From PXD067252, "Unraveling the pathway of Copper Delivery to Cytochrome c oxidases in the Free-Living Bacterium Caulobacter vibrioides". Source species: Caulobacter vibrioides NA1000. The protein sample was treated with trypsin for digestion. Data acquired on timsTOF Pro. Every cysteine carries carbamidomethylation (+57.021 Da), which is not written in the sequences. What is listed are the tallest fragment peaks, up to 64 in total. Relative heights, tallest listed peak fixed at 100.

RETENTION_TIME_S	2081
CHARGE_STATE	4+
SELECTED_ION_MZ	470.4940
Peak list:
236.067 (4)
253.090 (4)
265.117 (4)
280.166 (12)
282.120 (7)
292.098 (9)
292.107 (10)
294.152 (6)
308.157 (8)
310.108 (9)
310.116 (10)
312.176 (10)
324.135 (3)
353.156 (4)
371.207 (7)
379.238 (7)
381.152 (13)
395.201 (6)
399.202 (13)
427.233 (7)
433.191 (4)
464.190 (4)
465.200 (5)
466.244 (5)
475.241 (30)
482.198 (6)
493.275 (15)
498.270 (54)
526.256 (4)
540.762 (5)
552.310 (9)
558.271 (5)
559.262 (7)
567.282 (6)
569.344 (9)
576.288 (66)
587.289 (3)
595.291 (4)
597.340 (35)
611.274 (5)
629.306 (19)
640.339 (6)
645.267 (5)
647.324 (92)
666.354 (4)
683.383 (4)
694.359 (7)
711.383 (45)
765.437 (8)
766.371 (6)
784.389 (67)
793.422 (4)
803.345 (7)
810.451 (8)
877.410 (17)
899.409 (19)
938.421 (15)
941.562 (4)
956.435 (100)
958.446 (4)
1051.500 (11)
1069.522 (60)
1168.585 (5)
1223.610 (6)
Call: AFT[-18.0106]PVVNVIGDHATYHR
Confidence in the match: favoured
Peak labels: 253.09 -> DH internal, 265.12 -> TY internal, 280.17 -> T[-18.0106]PV internal, 310.12 -> GDH internal, 312.18 -> y2, 371.21 -> a4, 381.15 -> GDHA internal, 399.20 -> b4, 427.23 -> FT[-18.0106]PV internal, 475.24 -> y3, 498.27 -> b5, 526.26 -> y9-H2O²⁺, 559.26 -> y4-NH3, 569.34 -> a6, 576.29 -> y4, 597.34 -> b6, 647.32 -> y5, 683.38 -> a7, 694.36 -> b7-NH3, 711.38 -> b7, 766.37 -> y6-H2O, 784.39 -> y6, 793.42 -> b8-NH3, 810.45 -> b8, 899.41 -> y7, 938.42 -> y8-H2O, 956.44 -> y8, 1051.50 -> y9-H2O, 1069.52 -> y9, 1168.59 -> y10